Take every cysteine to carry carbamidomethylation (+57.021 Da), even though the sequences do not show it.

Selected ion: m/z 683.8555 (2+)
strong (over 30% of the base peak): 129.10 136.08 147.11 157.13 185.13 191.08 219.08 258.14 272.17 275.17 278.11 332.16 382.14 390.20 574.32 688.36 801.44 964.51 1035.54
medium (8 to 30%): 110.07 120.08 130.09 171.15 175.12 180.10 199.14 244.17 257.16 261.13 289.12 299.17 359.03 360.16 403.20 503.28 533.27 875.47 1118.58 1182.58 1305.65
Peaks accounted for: {"y1": 147.11, "y2": 275.17, "y3": 390.20, "y4": 503.28, "y5": 574.32, "y6": 688.36, "y7": 801.44, "y8": 964.51, "y9": 1035.54, "y10": 1182.58, "b2": 185.13, "b3": 332.16, "b4": 403.20, "y1-H2O": 129.10, "y1-NH3": 130.09, "y2-H2O": 257.16, "y2-NH3": 258.14, "y10-CH4SO": 1118.58, "a2": 157.13, "internal M[+15.9949]A-CO": 191.08, "internal M[+15.9949]A": 219.08, "internal IM[+15.9949]": 261.13, "internal LNA": 299.17, "internal M[+15.9949]AY": 382.14, "immonium Y": 136.08}
Sequences that fit:
#1 AIM[+15.9949]AYLNAIDQK 0.99
Mods: oxidation on M3; Share of listed intensity explained: 77%; Source protein: Glycine cleavage system P protein (MEDL_18607, A0A8S3R8L1); Organism: Mytilus edulis; Stretches of unproven order: A1-I2

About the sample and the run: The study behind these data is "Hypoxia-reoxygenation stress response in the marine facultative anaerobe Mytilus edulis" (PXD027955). The specimen is from Mytilus edulis. Conditions of this sample: material: digestive gland mitochondria; extract: phosphoprotein enrichment; treatment: normoxic control. Cleaved with trypsin. The measurements were made on Q Exactive.